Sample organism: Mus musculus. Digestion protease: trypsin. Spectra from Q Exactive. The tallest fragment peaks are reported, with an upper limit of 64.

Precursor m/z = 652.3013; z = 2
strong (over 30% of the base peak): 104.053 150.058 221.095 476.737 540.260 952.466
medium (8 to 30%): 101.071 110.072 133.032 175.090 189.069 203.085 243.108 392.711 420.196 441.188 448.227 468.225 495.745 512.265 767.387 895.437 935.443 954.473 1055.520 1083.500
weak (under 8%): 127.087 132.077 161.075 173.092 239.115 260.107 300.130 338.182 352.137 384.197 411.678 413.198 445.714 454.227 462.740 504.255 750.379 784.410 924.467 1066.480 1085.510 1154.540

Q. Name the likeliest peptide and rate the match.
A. {"AMTHVINQGMAM": "99%"}

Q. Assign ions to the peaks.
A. [(101.071, "immonium Q"), (104.053, "immonium M"), (110.072, "immonium H"), (150.058, "y1"), (161.075, "GM-CO internal"), (175.090, "a2"), (189.069, "GM internal"), (203.085, "b2"), (221.095, "y2"), (239.115, "TH internal"), (243.108, "NQ internal"), (260.107, "GMA internal"), (300.130, "NQG internal"), (338.182, "THV internal"), (352.137, "y3"), (384.197, "b7²⁺"), (413.198, "a4"), (441.188, "b4"), (448.227, "b8²⁺"), (468.225, "b9-NH3²⁺"), (476.737, "b9²⁺"), (512.265, "a5"), (540.260, "b5"), (767.387, "b7"), (895.437, "b8"), (924.467, "a9"), (935.443, "b9-NH3"), (952.466, "b9"), (1066.480, "b10-NH3"), (1083.500, "b10"), (1154.540, "b11")]

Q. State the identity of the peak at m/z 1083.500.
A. The signal at m/z 1083.500 is annotated b10: the first 10 residues (AMTHVINQGM), charge 1+.

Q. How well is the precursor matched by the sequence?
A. The error is -0.2 ppm relative to the theoretical m/z of 652.3014.